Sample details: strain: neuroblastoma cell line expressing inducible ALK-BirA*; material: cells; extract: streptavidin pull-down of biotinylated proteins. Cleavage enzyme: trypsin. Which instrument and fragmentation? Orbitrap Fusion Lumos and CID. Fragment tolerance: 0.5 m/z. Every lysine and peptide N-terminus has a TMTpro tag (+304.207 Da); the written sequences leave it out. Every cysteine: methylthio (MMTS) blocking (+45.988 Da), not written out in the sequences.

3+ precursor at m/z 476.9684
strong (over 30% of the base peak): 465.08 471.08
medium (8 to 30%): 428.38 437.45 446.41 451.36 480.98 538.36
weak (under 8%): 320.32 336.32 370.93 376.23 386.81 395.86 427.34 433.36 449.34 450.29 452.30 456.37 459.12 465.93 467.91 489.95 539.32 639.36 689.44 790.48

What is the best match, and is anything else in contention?
ILSATTSK
Confidence in the match: 0.99

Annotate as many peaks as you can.
y1 451.36 | y2 538.36 | y3 639.36 | y3²⁺ 320.32 | b4 689.44 | b5 790.48 | b5²⁺ 395.86 | b6²⁺ 446.41 | b7²⁺ 489.95 | y1-H2O 433.36 | b6-H2O²⁺ 437.45 | b7-H2O²⁺ 480.98 | p-H2O³⁺ 471.08 | y1 M+1 452.30 | y2 M+1 539.32

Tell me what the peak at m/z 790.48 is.
At m/z 790.48 the ion is b5, which denotes the first 5 residues (ILSAT), charge 1+.

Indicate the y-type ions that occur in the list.
y1, y2 and y3.

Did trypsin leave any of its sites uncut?
Missed cleavages: none.

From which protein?
Alpha-internexin (INA, Q16352), residues 431 to 438.